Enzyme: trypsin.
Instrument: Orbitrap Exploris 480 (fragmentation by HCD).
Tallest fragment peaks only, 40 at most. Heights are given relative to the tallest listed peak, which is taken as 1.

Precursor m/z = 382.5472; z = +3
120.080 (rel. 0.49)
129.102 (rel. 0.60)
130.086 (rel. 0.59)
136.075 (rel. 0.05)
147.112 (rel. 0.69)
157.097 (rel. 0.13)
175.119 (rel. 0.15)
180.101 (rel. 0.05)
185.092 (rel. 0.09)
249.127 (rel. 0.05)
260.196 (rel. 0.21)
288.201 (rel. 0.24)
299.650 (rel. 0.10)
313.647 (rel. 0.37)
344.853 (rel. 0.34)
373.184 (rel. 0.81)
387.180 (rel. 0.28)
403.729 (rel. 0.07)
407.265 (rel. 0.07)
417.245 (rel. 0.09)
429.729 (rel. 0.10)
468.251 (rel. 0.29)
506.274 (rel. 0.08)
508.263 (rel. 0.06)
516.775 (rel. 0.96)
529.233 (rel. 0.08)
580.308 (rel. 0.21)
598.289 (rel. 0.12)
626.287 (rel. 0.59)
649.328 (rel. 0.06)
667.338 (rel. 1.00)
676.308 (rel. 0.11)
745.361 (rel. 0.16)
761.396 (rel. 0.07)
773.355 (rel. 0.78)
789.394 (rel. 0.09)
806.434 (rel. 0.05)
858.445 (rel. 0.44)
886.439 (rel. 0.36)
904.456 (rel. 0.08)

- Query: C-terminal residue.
  Lysine, symbol K.

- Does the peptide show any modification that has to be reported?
  None.

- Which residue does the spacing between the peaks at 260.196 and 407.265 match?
  The gap is 147.069, which matches phenylalanine (F), residue mass 147.068.

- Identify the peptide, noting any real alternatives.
  LPERNEFLK [very high, 99%]

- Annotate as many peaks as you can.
  imm. F (120.08); y1-H2O (129.10); y1-NH3 (130.09); y1 (147.11); y2 (260.20); y8^3+ (344.85); y6^2+ (403.73); y3 (407.27); y7^2+ (468.25); y8-NH3^2+ (508.26); y8^2+ (516.78); ERNE internal (529.23); PERNE internal (626.29); PERNEF internal (773.36); a7 (858.45); b7 (886.44)